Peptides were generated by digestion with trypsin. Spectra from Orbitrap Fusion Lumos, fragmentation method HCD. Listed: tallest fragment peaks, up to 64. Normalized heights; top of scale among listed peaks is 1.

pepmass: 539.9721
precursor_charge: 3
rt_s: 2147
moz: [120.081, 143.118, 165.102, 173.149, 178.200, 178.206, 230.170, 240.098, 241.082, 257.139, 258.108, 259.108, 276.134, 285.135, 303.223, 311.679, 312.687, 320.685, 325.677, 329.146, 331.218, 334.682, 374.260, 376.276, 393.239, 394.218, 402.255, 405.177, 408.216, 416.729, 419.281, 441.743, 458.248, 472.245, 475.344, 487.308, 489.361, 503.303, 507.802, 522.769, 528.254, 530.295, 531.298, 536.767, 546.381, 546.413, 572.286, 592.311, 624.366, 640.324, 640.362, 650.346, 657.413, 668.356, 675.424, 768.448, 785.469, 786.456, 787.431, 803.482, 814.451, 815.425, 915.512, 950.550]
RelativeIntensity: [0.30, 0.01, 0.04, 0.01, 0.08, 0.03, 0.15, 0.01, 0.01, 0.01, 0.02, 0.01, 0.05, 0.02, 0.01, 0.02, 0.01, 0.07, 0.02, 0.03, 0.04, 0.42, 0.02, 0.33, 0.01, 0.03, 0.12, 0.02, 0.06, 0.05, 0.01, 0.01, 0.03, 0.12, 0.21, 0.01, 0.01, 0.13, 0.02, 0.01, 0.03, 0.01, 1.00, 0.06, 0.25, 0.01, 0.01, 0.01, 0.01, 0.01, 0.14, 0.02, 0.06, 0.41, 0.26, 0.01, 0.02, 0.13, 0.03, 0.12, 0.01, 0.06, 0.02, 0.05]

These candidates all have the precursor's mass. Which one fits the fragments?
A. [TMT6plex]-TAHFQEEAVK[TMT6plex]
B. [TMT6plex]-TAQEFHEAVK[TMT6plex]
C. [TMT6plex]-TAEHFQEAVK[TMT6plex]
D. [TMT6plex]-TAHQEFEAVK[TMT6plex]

C fits best.

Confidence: confident, 99%
Peaks accounted for:
m/z 531.298: b3
m/z 334.682: b4++
m/z 668.356: b4
m/z 376.276: y1
m/z 120.081: F immonium
m/z 675.424: y4
m/z 546.381: y3
m/z 475.344: y2
m/z 230.170: tag ion
m/z 640.362: a4
m/z 786.456: y5-NH3
m/z 503.303: a3
m/z 803.482: y5
m/z 472.245: b6++
m/z 402.255: b2
m/z 536.767: b7++
m/z 408.216: b5++
m/z 815.425: b5
m/z 657.413: y4-H2O
m/z 950.550: y6
m/z 276.134: int(FQ)
m/z 331.218: b1
m/z 787.431: a5
m/z 528.254: b7-NH3++
m/z 329.146: int(QEA)
m/z 374.260: a2
m/z 258.108: int(QE)
m/z 285.135: int(HF)
m/z 785.469: y5-H2O
m/z 405.177: int(FQE)
m/z 325.677: b4-H2O++
m/z 650.346: b4-H2O
m/z 257.139: int(HF-CO)
m/z 393.239: y5-H2O++
m/z 572.286: b8++
m/z 303.223: a1
m/z 240.098: int(QE-H2O)